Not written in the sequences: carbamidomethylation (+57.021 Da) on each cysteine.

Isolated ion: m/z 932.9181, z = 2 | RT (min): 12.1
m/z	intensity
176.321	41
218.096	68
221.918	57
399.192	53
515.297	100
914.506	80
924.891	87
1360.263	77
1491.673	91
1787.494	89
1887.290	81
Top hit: NMQSCGVESTQQPDRK
Confidence: 60%
Alternative assignments: none
Explained peaks:
mz,ion
515.297,y4+
1491.673,y13+
218.096,a2+

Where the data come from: Digestion protease: trypsin. Note that fragmentation was by HCD.